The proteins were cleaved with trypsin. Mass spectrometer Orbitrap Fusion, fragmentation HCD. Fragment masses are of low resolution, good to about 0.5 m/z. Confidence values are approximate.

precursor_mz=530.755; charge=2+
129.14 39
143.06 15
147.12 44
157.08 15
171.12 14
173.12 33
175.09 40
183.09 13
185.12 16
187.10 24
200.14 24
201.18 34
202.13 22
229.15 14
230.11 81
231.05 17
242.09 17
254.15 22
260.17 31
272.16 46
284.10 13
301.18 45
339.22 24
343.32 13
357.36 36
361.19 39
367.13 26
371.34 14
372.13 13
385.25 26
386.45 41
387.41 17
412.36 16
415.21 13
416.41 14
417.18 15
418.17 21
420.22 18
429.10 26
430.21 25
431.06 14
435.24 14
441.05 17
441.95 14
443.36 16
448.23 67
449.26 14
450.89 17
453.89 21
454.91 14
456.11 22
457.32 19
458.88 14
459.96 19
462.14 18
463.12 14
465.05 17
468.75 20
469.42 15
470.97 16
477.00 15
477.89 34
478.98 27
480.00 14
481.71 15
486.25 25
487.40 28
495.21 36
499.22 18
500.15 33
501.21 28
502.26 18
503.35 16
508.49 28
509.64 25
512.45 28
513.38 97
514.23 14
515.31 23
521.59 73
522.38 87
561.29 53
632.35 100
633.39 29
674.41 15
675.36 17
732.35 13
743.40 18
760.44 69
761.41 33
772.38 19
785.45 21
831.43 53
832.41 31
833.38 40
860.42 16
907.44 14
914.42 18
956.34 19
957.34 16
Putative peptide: NDAQALSGQ[Deamidated]R (prob. 98%)
Mods: deamidation on Q9; Elemental formula: C41H69N15O18; Theoretical neutral mass: 1059.4945 Da; Backbone bonds with an ion: 7 of 9; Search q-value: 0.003; Measured neutral mass: 1059.495 Da; Residues whose order the peaks leave open: N1-D2, G8-Q9
Interpreted peaks: 157.08 is y1-H2O+; 175.09 is y1+; 230.11 is b2+; 284.10 is b3-NH3+; 301.18 is b3+; 361.19 is y3+; 416.41 is y8++; 429.10 is b4+; 448.23 is y4+; 449.26 is y4+ isotope; 500.15 is b5+; 521.59 is prec-H2O++; 561.29 is y5+; 632.35 is y6+; 633.39 is y6+ isotope; 743.40 is y7-NH3+; 760.44 is y7+; 761.41 is y7+ isotope; 831.43 is y8+; 832.41 is y8+ isotope